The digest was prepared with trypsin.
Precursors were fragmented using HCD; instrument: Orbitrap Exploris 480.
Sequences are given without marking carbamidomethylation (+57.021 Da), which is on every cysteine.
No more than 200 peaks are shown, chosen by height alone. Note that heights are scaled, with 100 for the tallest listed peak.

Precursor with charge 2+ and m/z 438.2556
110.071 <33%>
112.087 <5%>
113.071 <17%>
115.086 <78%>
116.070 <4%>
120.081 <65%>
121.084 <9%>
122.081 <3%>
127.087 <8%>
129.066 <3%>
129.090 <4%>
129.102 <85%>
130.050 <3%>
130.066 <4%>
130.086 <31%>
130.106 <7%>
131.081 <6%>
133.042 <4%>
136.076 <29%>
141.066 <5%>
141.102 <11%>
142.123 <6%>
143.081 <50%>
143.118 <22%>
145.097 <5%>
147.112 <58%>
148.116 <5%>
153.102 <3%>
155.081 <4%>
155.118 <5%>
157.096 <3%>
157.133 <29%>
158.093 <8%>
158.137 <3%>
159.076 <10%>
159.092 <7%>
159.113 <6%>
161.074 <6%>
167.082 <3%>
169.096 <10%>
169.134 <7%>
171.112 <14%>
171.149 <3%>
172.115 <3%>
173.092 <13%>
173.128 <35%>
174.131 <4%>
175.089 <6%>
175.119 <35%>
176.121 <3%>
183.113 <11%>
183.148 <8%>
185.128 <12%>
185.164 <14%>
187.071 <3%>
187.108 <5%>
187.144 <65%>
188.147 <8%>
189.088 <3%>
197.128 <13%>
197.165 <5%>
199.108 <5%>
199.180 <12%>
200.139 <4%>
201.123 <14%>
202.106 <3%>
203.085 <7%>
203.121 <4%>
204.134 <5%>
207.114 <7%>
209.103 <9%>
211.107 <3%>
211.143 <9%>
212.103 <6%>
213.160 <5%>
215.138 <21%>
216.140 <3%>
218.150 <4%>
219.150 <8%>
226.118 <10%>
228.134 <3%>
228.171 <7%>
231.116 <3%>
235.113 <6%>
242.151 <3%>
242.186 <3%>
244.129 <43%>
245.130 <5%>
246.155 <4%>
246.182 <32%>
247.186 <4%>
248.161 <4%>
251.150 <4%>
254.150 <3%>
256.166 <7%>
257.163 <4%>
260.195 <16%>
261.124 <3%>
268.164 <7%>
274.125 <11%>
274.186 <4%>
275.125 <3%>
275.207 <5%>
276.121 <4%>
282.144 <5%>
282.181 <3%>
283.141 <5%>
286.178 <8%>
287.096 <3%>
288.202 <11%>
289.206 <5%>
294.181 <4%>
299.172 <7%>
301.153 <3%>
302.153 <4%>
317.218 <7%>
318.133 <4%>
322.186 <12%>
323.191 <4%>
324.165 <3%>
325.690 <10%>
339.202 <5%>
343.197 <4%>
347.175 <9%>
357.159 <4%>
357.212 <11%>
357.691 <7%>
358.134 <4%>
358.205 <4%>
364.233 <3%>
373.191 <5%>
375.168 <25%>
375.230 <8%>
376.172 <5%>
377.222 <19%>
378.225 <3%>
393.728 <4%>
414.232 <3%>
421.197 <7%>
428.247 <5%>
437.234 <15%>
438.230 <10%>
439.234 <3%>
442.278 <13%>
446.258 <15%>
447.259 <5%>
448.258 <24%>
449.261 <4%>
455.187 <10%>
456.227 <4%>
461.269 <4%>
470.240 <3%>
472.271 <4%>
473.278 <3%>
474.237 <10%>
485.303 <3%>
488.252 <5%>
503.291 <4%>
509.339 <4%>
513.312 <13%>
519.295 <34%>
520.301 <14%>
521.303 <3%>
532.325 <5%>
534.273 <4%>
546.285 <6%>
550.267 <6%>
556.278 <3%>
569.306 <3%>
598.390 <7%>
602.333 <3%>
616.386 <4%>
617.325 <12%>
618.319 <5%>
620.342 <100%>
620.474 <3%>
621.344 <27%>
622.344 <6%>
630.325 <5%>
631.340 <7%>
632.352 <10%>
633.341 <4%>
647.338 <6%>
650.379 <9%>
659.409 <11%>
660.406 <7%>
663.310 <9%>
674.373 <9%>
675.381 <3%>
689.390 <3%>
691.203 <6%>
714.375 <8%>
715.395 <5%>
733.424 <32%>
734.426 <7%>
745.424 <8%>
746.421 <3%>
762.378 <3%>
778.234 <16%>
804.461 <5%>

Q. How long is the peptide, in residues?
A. It has 9 residues.

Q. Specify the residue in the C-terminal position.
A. K, that is, lysine.

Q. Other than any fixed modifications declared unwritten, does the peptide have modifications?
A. No reportable modification.

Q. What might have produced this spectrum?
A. {"AAITAAMVK": "99%"}

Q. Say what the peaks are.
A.
a2: 115.09
y1-H2O: 129.10
y1-NH3: 130.09
b2: 143.08
y1: 147.11
y1 13C: 148.12
internal TAA-H2O: 226.12
a3: 228.17
internal TAA: 244.13
internal TAA 13C: 245.13
y2: 246.18
y2 13C: 247.19
b3: 256.17
internal AIT-H2O: 268.16
internal AIT: 286.18
internal AMV: 302.15
b4-H2O: 339.20
b4: 357.21
internal AAMV: 373.19
internal TAAM: 375.17
internal TAAM 13C: 376.17
y3: 377.22
y3 13C: 378.23
y8-H2O++: 393.73
b5: 428.25
y4: 448.26
y4 13C: 449.26
y5: 519.30
y5 13C: 520.30
y5 13C2: 521.30
y6-H2O: 602.33
y6: 620.34
y6 13C: 621.34
y6 13C2: 622.34
b7: 630.33
y7: 733.42
y7 13C: 734.43
y8: 804.46